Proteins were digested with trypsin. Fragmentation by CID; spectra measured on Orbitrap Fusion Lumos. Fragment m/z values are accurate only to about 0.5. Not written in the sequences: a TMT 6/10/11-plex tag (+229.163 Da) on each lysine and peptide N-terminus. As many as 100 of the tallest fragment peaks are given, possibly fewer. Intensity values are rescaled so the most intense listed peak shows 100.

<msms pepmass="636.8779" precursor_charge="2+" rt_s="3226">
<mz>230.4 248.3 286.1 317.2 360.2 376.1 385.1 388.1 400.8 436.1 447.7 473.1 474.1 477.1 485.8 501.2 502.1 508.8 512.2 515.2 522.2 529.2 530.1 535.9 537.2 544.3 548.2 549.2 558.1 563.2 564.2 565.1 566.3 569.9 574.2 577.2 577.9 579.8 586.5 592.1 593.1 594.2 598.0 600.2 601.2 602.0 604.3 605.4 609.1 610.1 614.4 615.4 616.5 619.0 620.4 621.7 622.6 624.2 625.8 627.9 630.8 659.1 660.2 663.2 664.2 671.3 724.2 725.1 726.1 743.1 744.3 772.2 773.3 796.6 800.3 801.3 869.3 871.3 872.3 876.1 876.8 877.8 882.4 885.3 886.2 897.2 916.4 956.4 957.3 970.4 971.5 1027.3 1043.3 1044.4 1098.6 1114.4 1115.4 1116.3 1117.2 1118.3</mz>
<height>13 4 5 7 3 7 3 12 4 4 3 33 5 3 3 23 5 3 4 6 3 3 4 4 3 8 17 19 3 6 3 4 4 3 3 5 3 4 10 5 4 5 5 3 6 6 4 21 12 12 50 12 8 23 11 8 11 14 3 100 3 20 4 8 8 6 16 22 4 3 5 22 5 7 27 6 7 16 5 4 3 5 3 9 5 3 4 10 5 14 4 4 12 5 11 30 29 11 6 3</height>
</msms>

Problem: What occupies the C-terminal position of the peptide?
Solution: Arginine, symbol R.

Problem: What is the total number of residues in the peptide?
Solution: Peptide length = 11 residues.

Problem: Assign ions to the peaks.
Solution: 473.1: y5, 659.1: y7 +GE, 772.2: y8 +I, 885.3: y9 +L, 956.4: y10 +A, 317.2: b1 +S, 388.1: b2 +A, 501.2: b3 +L, 614.4: b4 +I, 671.3: b5 +G, 800.3: b6 +E, 871.3: b7 +A, 970.4: b8 +V, 1098.6: b10 +GA, 385.1: y4-NH3, 627.9: precursor-H2O++, 474.1: y5 iso1, 502.1: b3 iso1, 615.4: b4 iso1, 660.2: y7 iso1, 773.3: y8 iso1, 801.3: b6 iso1, 872.3: b7 iso1, 886.2: y9 iso1, 957.3: y10 iso1, 971.5: b8 iso1

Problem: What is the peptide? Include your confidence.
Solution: {"SALIGEAVGAR": "confident, 99%"}

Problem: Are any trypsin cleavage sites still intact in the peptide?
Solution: No missed cleavages.

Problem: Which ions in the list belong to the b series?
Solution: b1, b2, b3, b4, b5, b6, b7, b8 and b10.

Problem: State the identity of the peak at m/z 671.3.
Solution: m/z 671.3 is due to b5, that is, the first 5 residues (SALIG), charge 1+.

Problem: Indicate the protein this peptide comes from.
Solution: Nucleolar protein 56 (NOP56, O00567), residues 297 to 307.